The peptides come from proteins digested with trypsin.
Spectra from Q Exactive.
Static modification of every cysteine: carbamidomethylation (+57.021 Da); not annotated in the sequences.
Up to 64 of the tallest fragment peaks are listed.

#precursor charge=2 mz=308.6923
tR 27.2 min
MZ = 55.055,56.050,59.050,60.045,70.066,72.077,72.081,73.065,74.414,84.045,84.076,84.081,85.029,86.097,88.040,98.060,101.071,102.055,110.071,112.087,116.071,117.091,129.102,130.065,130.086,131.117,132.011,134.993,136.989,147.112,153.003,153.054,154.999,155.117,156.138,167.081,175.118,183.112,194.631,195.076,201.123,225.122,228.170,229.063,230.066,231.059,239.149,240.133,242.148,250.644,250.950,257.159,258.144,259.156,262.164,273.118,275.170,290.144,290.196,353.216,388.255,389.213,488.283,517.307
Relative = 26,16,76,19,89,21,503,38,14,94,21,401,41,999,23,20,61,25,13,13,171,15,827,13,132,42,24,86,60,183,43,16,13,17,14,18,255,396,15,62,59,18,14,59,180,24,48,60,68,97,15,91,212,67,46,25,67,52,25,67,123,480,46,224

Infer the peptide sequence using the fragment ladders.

Precursor m/z = 308.6923, charge = 2+, neutral mass = 615.370 Da.

y ions read from the C-terminal end; the starting point is water plus a proton (19.018):
y1 147.112: +128.094 = K
y? 275.170: +128.058 = a gap that may be Q, or A + G (this step gives no order)
y? 488.283: +213.113 = a gap that may be G + R, or N + V (this step gives no order)
Difference between MH+ and the last y ion: 128.09 = K

Combined: K[gap 213.113][gap 128.058]K. These steps give only the mass of each gap.

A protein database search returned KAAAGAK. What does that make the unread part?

AAA weighs 213.111, for the gap of 213.113.
GA weighs 128.059, for the gap of 128.058.
Whole peptide: calculated 615.370 Da, measured 615.370.

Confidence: 90%
Fragment assignments: Imm-K-NH3 (84.081); y1-H2O (129.102); y1-NH3 (130.086); y1 (147.112); b2-NH3 (183.112); y2-NH3 (201.123); y3-H2O (257.159); y3-NH3 (258.144); y3 (275.170); y6 (488.283)